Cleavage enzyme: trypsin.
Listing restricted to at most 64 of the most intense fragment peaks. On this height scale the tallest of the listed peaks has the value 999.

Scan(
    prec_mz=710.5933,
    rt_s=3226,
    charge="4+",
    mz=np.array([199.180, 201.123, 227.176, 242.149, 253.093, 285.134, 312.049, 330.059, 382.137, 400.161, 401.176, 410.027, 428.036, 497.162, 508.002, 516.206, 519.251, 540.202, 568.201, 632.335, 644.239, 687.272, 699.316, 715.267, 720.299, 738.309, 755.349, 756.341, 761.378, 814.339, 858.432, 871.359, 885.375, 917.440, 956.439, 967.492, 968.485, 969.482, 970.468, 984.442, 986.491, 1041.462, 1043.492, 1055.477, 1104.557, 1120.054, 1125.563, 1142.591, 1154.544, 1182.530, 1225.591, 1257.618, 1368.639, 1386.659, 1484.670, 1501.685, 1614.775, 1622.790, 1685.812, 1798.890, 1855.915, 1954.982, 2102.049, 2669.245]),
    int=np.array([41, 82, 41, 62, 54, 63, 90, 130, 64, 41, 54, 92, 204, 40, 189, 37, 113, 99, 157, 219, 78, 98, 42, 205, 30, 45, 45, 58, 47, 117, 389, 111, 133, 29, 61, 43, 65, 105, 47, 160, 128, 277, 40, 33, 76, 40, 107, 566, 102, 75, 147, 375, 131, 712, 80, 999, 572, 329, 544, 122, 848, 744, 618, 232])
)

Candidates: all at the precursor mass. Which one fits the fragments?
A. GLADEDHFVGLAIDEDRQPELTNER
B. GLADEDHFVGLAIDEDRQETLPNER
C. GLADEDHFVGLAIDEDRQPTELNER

Candidate A, GLADEDHFVGLAIDEDRQPELTNER. Matching the b and y ions to the spectrum gives 24 for A, 21 for B and 22 for C.

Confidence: 99%
Annotated peaks: {"y4": 519.251, "y5": 632.335, "y6": 761.378, "y7": 858.432, "y8": 986.491, "y9": 1142.591, "y10": 1257.618, "y11": 1386.659, "y12": 1501.685, "y13": 1614.775, "y14": 1685.812, "y15": 1798.890, "y16": 1855.915, "y17": 1954.982, "y18": 2102.049, "y19 2+": 1120.054, "y23": 2669.245, "b3": 242.149, "b7": 738.309, "b8": 885.375, "b9": 984.442, "b10": 1041.462, "b11": 1154.544, "b12": 1225.591, "y3-NH3": 401.176, "y8-H2O": 968.485, "y9-NH3": 1125.563, "y11-H2O": 1368.639, "y12-NH3": 1484.670, "b7-H2O": 720.299, "int. DH": 253.093, "int. HF": 285.134, "int. EDH": 382.137, "int. DHF": 400.161, "int. DEDH": 497.162, "int. DEDR": 516.206}